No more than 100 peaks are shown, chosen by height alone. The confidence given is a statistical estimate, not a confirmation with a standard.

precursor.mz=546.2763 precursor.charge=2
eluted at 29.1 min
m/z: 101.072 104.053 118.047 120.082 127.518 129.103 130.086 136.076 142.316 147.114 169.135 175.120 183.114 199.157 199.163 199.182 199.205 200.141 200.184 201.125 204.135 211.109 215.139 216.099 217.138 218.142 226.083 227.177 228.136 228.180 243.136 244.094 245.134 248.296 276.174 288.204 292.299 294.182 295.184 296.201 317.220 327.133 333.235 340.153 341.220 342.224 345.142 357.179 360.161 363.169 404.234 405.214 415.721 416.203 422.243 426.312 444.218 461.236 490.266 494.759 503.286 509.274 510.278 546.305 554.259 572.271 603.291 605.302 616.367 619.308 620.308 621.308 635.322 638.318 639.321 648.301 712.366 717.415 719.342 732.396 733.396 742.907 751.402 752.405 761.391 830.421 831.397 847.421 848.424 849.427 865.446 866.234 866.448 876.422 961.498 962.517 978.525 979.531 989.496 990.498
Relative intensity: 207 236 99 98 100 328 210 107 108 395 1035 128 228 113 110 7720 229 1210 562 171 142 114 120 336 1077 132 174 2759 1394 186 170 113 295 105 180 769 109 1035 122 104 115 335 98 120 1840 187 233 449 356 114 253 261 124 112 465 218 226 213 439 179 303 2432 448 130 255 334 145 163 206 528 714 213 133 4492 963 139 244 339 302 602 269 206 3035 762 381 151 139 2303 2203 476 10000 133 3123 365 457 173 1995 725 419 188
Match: LMDLESDLR (0.90)
Calculated mass: 1090.5329 Da | Share of listed intensity explained: 14% | Cleavages seen: 6 of 8 | Protein: Histidine kinase (C3Y92_00640, A0A4P6HHJ8) | Residues the ladder does not order: L1-M2, S6-D7
Annotated peaks: 104.053 -> M immonium, 175.120 -> y1, 217.138 -> a2, 218.142 -> a2 iso1, 245.134 -> b2, 288.204 -> y2, 360.161 -> b3, 490.266 -> y4, 619.308 -> y5, 732.396 -> y6, 733.396 -> y6 iso1, 847.421 -> y7, 848.424 -> y7 iso1, 849.427 -> y7 iso2
Probable co-eluting peptide: LLNIESQFK, charge 2, m/z 546.31; its peaks: 147.114 -> y1, 227.177 -> b2, 294.182 -> y2, 341.220 -> b3, 422.243 -> y3, 509.274 -> y4, 638.318 -> y5, 751.402 -> y6, 865.446 -> y7

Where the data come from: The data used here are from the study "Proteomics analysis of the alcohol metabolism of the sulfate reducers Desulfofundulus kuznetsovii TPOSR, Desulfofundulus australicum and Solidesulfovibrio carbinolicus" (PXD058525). The proteins underwent trypsin digestion. Recorded with HCD fragmentation (instrument: Orbitrap Exploris 480).